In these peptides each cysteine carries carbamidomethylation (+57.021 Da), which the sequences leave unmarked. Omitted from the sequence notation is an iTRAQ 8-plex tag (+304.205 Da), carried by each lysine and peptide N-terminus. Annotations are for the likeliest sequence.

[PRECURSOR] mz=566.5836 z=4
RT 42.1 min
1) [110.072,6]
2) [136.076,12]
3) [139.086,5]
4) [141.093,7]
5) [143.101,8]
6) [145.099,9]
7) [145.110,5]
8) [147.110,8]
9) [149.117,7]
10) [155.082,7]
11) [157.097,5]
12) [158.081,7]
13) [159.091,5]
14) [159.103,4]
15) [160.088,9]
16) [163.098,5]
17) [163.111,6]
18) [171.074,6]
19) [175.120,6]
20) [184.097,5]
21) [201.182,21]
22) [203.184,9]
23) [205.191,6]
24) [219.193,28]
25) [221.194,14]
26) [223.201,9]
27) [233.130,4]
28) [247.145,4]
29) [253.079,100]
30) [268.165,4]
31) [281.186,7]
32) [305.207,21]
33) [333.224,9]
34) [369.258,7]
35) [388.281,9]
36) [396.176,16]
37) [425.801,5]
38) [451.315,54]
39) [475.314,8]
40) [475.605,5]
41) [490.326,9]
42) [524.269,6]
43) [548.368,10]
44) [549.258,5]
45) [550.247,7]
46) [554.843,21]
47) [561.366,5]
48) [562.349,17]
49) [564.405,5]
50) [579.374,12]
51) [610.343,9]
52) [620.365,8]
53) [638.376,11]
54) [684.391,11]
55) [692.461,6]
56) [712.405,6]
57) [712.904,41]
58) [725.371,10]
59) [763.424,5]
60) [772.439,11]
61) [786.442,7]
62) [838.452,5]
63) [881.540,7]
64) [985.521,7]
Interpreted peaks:
ion	m/z
y1+	451.315
y2+	579.374
y3+	692.461
b1++	369.258
b2++	425.801
b3++	490.326
b4++	554.843
b5++	620.365
b6++	684.391
b7++	712.904
b8++	786.442
y2-H2O+	561.366
y2-NH3+	562.349
Best match: KLEEMQGFIQK (almost certain)
Mods: only the fixed ones
Elemental formula: C81[13C]21H171N24[15N]3O27S
Calculated mass: 2262.3174 Da
Mass error: -5.3 ppm
Share of listed intensity explained: 28%
Protein's organism: Penaeus vannamei
Order taken from the database: none

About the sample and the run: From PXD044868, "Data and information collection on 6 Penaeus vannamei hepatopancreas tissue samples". The analysed material came from Penaeus vannamei. Experimental condition: material: hepatopancreas; treatment: white spot syndrome virus infection; time: 12 h post infection. The peptides come from proteins digested with trypsin. Instrument for these spectra: Q Exactive HF.